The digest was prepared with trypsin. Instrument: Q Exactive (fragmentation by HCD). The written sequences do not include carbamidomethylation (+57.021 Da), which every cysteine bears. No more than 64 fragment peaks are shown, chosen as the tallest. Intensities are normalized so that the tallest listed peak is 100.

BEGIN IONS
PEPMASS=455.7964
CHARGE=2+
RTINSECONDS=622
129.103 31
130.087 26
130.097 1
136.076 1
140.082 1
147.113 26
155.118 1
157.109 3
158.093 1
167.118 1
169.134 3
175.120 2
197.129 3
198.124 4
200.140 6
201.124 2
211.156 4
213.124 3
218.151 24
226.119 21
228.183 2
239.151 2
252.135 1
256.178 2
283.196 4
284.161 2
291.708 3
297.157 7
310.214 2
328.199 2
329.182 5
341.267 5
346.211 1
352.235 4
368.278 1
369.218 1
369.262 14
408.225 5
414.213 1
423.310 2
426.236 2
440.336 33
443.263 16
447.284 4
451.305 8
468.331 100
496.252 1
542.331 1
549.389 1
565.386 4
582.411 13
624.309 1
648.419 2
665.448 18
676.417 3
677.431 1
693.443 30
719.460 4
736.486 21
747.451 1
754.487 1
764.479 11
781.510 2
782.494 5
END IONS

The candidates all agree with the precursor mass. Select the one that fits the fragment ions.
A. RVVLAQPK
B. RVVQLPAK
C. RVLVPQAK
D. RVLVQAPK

Best fit: C
Count of matched b and y ions: 6 for A, 6 for B, 13 for C and 8 for D.

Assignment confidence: very high, 99%
Annotation: 468.331: b4, 440.336: a4, 129.103: y1-18, 693.443: b6, 147.113: y1, 130.087: y1-17, 218.151: y2, 226.119: internal PQ, 736.486: a7, 665.448: a6, 443.263: y4, 369.262: b3, 764.479: b7, 451.305: b4-17, 297.157: internal PQA, 200.140: y2-18, 329.182: y3-17, 341.267: a3, 283.196: b5^2, 565.386: b5, 352.235: b3-17, 447.284: parent-17^2, 198.124: internal PQ-28, 169.134: internal VP-28, 197.129: internal VP, 676.417: b6-17, 426.236: y4-17, 328.199: y3-18, 201.124: y2-17, 310.214: internal LVP, 256.178: b2, 228.183: a2, 239.151: b2-17, 754.487: y7, 346.211: y3, 542.331: y5, 747.451: b7-17